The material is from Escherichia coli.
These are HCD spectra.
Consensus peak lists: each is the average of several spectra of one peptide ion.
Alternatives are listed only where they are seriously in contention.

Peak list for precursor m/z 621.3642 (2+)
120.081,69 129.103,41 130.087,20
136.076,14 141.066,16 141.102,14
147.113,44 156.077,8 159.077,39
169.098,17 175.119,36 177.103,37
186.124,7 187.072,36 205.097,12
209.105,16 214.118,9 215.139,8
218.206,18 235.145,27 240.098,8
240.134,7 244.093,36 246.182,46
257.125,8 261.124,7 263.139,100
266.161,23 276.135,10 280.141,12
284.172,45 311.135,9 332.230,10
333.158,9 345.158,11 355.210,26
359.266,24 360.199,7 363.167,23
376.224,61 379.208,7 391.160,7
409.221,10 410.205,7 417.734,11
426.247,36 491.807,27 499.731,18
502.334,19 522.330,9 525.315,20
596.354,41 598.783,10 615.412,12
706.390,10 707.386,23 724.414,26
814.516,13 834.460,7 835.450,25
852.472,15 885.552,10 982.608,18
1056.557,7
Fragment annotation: 332.230 = y3 +KKG, 502.334 = y5 +GL, 615.412 = y6 +I, 814.516 = y8 +AQ, 885.552 = y9 +A, 982.608 = y10 +P, 491.807 = y10(2+), 159.077 = b2 +TG, 186.124 = y2-18, 141.066 = b2-18, 410.205 = b5-18
Candidates, best first: {"TGTPAAQIGLKKG": 0.90}
Modified residues: none | Theoretical neutral mass: 1240.7139 Da | Protein match: Periplasmic serine endoprotease DegP (degP, P0C0V0) | Organism: Escherichia coli | Residues whose order the peaks leave open: T1-G2, A6-Q7, G9-L10, K11-G13